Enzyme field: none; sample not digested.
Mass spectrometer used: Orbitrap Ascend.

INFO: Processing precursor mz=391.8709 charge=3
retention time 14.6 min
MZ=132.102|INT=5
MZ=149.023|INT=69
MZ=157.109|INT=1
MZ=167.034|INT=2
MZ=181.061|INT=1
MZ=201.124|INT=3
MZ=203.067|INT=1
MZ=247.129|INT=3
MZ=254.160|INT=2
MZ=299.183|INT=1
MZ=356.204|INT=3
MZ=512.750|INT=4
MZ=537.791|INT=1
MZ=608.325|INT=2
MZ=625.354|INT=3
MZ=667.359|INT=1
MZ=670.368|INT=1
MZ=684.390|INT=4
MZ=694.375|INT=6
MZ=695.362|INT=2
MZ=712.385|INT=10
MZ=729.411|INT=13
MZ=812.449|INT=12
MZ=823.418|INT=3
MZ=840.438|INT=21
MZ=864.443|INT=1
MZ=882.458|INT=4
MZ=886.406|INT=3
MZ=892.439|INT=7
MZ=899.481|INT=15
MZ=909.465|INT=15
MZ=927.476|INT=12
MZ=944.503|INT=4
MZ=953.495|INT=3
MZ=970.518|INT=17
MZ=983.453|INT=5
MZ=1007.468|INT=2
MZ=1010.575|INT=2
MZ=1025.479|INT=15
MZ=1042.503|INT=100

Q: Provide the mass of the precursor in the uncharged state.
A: By the relation M = (m/z − 1.00728) × 3, M is 1172.591 Da.

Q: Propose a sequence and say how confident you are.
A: {"RPRGGTSQSDI": "almost certain"}

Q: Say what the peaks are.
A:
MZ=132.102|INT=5 y1
MZ=149.023|INT=69 unassigned
MZ=157.109|INT=1 unassigned
MZ=167.034|INT=2 unassigned
MZ=181.061|INT=1 unassigned
MZ=201.124|INT=3 unassigned
MZ=203.067|INT=1 internal-SD
MZ=247.129|INT=3 y2
MZ=254.160|INT=2 b2
MZ=299.183|INT=1 unassigned
MZ=356.204|INT=3 unassigned
MZ=512.750|INT=4 b10-H2O^2
MZ=537.791|INT=1 unassigned
MZ=608.325|INT=2 b6-NH3
MZ=625.354|INT=3 b6
MZ=667.359|INT=1 unassigned
MZ=670.368|INT=1 unassigned
MZ=684.390|INT=4 a7
MZ=694.375|INT=6 b7-H2O
MZ=695.362|INT=2 b7-NH3
MZ=712.385|INT=10 b7
MZ=729.411|INT=13 unassigned
MZ=812.449|INT=12 a8
MZ=823.418|INT=3 b8-NH3
MZ=840.438|INT=21 b8
MZ=864.443|INT=1 unassigned
MZ=882.458|INT=4 unassigned
MZ=886.406|INT=3 unassigned
MZ=892.439|INT=7 unassigned
MZ=899.481|INT=15 a9
MZ=909.465|INT=15 b9-H2O
MZ=927.476|INT=12 b9
MZ=944.503|INT=4 unassigned
MZ=953.495|INT=3 unassigned
MZ=970.518|INT=17 unassigned
MZ=983.453|INT=5 unassigned
MZ=1007.468|INT=2 unassigned
MZ=1010.575|INT=2 unassigned
MZ=1025.479|INT=15 b10-NH3
MZ=1042.503|INT=100 b10

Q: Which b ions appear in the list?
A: b2, b6, b7, b8, b9 and b10.